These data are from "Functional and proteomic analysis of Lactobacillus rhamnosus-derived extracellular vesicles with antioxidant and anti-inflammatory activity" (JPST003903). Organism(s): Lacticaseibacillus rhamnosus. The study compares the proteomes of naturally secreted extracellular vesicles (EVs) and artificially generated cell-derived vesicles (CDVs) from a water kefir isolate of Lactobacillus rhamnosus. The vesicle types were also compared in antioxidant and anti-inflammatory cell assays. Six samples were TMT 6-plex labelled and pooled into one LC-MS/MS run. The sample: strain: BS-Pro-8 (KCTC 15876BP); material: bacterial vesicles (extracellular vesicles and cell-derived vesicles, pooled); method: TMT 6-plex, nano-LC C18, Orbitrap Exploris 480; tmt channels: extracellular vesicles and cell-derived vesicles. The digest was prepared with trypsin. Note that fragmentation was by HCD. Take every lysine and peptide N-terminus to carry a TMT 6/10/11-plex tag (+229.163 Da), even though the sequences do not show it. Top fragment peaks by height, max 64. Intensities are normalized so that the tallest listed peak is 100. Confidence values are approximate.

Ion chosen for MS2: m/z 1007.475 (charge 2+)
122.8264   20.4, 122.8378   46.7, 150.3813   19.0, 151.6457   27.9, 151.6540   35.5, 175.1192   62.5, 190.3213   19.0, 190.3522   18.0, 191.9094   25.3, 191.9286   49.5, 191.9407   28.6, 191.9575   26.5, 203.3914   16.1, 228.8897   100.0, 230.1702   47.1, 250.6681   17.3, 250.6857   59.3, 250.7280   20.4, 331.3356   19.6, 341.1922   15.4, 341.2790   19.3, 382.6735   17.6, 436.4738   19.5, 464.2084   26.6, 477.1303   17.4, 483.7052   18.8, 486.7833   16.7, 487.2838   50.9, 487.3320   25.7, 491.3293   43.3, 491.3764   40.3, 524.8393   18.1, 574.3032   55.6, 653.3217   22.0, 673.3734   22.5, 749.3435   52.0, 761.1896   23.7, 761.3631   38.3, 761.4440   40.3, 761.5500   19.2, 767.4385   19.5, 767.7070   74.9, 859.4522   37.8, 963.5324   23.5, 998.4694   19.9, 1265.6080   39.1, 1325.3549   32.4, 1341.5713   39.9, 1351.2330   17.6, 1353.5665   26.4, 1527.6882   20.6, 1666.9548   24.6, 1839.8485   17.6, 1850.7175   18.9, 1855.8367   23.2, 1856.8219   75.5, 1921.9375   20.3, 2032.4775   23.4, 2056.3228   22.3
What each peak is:
y1 +R 175.12
y4 +SSD 464.21
y7 +VGQ(+0.98) 749.34
y12 1341.57
y14 +SV 1527.69
b4 574.30
b5 +V 673.37
b6 +W 859.45
b10 1265.61
prec-H2O²⁺ 998.47
intact tag 230.17
Peptide: AGESVWFGSDVGQ(+0.98)SSDR, 80%; or other, 20%